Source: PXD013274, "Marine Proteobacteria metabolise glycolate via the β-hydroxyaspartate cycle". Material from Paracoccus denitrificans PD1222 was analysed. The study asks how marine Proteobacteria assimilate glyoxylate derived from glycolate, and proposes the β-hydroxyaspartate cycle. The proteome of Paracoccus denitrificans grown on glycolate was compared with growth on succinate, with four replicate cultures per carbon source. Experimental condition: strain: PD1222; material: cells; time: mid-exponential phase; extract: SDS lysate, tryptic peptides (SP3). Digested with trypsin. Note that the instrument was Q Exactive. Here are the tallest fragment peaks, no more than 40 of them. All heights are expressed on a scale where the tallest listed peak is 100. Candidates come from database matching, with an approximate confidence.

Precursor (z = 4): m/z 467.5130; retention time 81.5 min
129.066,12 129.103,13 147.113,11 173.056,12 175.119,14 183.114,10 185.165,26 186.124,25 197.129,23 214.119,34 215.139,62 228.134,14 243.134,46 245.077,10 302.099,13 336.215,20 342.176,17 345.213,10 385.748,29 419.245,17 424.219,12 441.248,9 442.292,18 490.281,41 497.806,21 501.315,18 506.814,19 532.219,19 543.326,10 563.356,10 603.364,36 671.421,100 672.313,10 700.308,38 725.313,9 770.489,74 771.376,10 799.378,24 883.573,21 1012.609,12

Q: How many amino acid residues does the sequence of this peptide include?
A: Peptide length = 18 residues.

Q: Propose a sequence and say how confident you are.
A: GAVNVGDELEIVGIRPTK
Estimated probability: 0.99
Lower-ranked matches: none

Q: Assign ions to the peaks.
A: 147.113 -> y1, 345.213 -> y3, 501.315 -> y4, 671.421 -> y6, 336.215 -> y6^2, 770.489 -> y7, 385.748 -> y7^2, 883.573 -> y8, 442.292 -> y8^2, 1012.609 -> y9, 506.814 -> y9^2, 563.356 -> y10^2, 129.066 -> b2, 228.134 -> b3, 342.176 -> b4, 441.248 -> b5, 129.103 -> y1-H2O, 497.806 -> y9-H2O^2, 424.219 -> b5-NH3, 725.313 -> b8-NH3, 173.056 -> internal-GD, 186.124 -> internal-VN-CO, 214.119 -> internal-VN, 215.139 -> internal-EL-CO, 243.134 -> internal-EL, 245.077 -> internal-DE, 302.099 -> internal-GDE
Apparently also in the isolation window: ERDMPAVLAMIR, 3+, precursor 467.92. Ions: 175.119 -> y1, 419.245 -> y3, 490.281 -> y4, 532.219 -> b4, 603.364 -> y5, 700.308 -> b6, 799.378 -> b7